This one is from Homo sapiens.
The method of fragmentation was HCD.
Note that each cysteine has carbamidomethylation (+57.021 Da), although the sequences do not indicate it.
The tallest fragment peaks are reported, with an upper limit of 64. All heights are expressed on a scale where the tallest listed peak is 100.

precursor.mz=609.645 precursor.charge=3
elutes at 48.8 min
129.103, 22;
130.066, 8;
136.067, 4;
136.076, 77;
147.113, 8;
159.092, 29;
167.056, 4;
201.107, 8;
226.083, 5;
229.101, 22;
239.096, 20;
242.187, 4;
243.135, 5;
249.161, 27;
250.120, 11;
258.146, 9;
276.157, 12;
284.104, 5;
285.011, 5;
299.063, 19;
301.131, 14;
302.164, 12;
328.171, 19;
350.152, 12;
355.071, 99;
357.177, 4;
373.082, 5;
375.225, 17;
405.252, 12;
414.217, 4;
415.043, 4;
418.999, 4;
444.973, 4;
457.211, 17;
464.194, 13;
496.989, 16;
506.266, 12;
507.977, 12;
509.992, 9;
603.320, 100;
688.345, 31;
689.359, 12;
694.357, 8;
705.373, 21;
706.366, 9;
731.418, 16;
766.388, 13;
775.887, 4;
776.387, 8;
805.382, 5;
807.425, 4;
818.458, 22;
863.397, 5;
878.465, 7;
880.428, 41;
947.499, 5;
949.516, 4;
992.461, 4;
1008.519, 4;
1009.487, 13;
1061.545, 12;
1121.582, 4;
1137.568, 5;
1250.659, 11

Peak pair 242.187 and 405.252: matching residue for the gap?
With a residue mass of 163.063, tyrosine (Y) matches the gap of 163.065.

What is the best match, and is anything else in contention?
1. KIYWNLENYPMVEK	firm

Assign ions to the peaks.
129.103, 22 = y1-H2O;
130.066, 8 = n/a;
136.067, 4 = n/a;
136.076, 77 = immonium Y;
147.113, 8 = y1;
159.092, 29 = immonium W;
167.056, 4 = n/a;
201.107, 8 = PM-CO internal;
226.083, 5 = n/a;
229.101, 22 = PM internal;
239.096, 20 = n/a;
242.187, 4 = b2;
243.135, 5 = LE internal;
249.161, 27 = n/a;
250.120, 11 = n/a;
258.146, 9 = y2-H2O;
276.157, 12 = y2;
284.104, 5 = n/a;
285.011, 5 = n/a;
299.063, 19 = n/a;
301.131, 14 = WN internal;
302.164, 12 = y5++;
328.171, 19 = PMV internal;
350.152, 12 = YW internal;
355.071, 99 = n/a;
357.177, 4 = NLE internal;
373.082, 5 = n/a;
375.225, 17 = y3;
405.252, 12 = b3;
414.217, 4 = WNL internal;
415.043, 4 = n/a;
418.999, 4 = n/a;
444.973, 4 = n/a;
457.211, 17 = PMVE internal;
464.194, 13 = YWN internal;
496.989, 16 = n/a;
506.266, 12 = y4;
507.977, 12 = n/a;
509.992, 9 = n/a;
603.320, 100 = y5;
688.345, 31 = b5-NH3;
689.359, 12 = n/a;
694.357, 8 = n/a;
705.373, 21 = b5;
706.366, 9 = n/a;
731.418, 16 = n/a;
766.388, 13 = y6;
775.887, 4 = n/a;
776.387, 8 = b12++;
805.382, 5 = n/a;
807.425, 4 = n/a;
818.458, 22 = b6;
863.397, 5 = y7-NH3;
878.465, 7 = n/a;
880.428, 41 = y7;
947.499, 5 = b7;
949.516, 4 = n/a;
992.461, 4 = n/a;
1008.519, 4 = n/a;
1009.487, 13 = n/a;
1061.545, 12 = b8;
1121.582, 4 = n/a;
1137.568, 5 = n/a;
1250.659, 11 = n/a

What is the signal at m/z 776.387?
At m/z 776.387: b12++, corresponding to the first 12 residues (KIYWNLENYPMV), charge 2+.

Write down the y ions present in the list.
y1, y2, y3, y4, y5, y6 and y7.

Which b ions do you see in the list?
b2, b3, b5, b6, b7, b8 and b12.